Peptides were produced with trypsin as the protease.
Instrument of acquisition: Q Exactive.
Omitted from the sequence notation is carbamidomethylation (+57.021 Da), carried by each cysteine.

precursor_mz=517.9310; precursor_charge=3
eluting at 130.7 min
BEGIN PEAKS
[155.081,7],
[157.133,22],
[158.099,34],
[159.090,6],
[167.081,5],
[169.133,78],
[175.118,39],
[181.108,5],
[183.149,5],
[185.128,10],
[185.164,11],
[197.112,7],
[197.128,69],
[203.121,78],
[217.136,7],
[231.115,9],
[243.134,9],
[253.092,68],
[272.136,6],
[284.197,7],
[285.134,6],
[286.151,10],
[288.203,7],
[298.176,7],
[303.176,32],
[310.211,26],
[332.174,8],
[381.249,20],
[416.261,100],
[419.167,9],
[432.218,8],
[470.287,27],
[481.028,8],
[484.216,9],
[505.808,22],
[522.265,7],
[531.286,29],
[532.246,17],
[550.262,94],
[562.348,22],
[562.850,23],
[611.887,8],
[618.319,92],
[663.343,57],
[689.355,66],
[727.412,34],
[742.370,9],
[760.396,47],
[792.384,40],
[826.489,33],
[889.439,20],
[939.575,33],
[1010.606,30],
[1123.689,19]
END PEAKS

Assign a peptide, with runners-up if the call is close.
#1 HDPSLLEAASDLGAR | 99%

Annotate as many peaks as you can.
416.261 [y(4)] | 550.262 [b(5)] | 618.319 [y(6)] | 253.092 [b(2)] | 689.355 [y(7)] | 663.343 [b(6)] | 760.396 [y(8)] | 792.384 [b(7)] | 175.118 [y(1)] | 303.176 [y(3)] | 531.286 [y(5)] | 889.439 [y(9)] | 532.246 [b(5)-H2O] | 286.151 [y(3)-NH3] | 243.134 [int(LE)] | 419.167 [b(4)-H2O] | 332.174 [b(6)(2+)] | 432.218 [b(8)(2+)] | 522.265 [a(5)] | 298.176 [int(PSL)]
Probably co-isolated: MVPVIALVGRPNVGK [z=3] - 231.115 [b(2)] | 826.489 [y(8)] | 939.575 [y(9)] | 1010.606 [y(10)] | 1123.689 [y(11)]